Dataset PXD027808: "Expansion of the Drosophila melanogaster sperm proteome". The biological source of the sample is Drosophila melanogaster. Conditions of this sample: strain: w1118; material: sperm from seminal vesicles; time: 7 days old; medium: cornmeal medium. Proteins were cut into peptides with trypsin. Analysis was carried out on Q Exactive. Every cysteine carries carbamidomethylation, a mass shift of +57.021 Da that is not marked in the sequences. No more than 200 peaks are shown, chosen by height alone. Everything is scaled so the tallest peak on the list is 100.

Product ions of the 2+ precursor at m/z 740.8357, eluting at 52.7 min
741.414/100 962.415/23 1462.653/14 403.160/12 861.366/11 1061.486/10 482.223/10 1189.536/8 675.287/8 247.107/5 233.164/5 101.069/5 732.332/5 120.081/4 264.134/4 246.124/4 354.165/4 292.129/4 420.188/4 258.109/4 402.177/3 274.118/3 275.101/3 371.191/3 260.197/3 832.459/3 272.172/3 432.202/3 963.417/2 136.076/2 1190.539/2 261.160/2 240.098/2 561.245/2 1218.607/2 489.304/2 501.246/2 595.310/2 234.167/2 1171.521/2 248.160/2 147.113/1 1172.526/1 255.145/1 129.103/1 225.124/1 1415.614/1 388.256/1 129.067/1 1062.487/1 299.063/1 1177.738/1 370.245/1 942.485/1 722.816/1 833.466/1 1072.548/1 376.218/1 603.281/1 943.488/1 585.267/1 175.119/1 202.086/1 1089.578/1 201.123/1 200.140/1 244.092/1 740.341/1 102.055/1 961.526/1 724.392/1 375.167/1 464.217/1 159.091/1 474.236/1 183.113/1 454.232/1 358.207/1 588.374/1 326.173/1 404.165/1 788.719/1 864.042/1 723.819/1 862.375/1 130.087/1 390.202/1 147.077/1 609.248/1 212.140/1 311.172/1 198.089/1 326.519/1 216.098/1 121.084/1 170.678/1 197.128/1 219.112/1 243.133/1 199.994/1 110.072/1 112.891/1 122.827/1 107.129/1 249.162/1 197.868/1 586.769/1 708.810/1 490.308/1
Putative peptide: QYQVTWNECPR
Probability: 99%
Competing matches: none found
Share of listed intensity explained: 38%
Cleavages seen: 9 of 10
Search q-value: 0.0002
Neutral mass: 1479.657 Da
Residues the ladder does not order: Q1-Y2
Explained peaks: 101.069 = a1, 102.055 = Imm-E, 136.076 = Imm-Y, 159.091 = Imm-W, 175.119 = y1, 183.113 = int(VT-H2O), 201.123 = int(VT), 216.098 = int(NE-CO), 244.092 = int(NE), 255.145 = y2-NH3, 264.134 = a2, 272.172 = y2, 274.118 = b2-H2O, 275.101 = b2-NH3, 292.129 = b2, 402.177 = b3-H2O, 403.160 = b3-NH3, 404.165 = b3-NH3 13C, 420.188 = b3, 432.202 = y3, 501.246 = b4-H2O, 561.245 = y4, 603.281 = b5-NH3, 675.287 = y5, 861.366 = y6, 862.375 = y6 13C, 962.415 = y7, 963.417 = y7 13C, 1061.486 = y8, 1062.487 = y8 13C, 1171.521 = y9-H2O, 1172.526 = y9-H2O 13C, 1189.536 = y9, 1190.539 = y9 13C